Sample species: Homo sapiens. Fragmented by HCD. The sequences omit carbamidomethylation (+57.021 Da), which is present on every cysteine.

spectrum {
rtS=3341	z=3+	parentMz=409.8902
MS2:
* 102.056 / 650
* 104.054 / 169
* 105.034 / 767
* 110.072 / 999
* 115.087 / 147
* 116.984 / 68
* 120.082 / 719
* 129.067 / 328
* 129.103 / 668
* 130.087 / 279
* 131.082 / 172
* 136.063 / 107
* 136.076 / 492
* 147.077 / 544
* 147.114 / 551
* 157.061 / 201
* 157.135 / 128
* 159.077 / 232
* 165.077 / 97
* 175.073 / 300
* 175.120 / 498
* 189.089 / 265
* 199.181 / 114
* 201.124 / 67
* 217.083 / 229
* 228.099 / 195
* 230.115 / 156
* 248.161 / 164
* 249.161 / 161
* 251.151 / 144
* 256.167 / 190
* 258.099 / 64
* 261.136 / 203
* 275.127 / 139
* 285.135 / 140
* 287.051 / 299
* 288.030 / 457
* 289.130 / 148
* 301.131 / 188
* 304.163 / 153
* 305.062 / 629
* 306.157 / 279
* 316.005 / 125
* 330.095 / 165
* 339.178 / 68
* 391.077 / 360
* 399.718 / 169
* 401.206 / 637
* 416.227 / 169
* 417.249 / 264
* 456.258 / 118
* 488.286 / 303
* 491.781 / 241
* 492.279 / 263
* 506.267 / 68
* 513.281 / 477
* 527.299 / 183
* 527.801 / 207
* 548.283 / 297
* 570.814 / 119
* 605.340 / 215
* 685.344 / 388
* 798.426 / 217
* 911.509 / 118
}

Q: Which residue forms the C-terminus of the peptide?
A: It is lysine (K).

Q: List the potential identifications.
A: SSAALIHHYTK, 0.99

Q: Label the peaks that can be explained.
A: 110.072 is immonium H; 129.103 is y1-H2O; 130.087 is y1-NH3; 136.076 is immonium Y; 147.077 is a2; 147.114 is y1; 157.061 is b2-H2O; 175.073 is b2; 228.099 is b3-H2O; 230.115 is internal SAA; 248.161 is y2; 256.167 is internal AAL; 399.718 is y6^2; 456.258 is y7^2; 491.781 is y8^2; 492.279 is y8^2 iso1; 527.299 is y9^2; 527.801 is y9^2 iso1; 548.283 is y4; 570.814 is y10^2; 685.344 is y5; 798.426 is y6; 911.509 is y7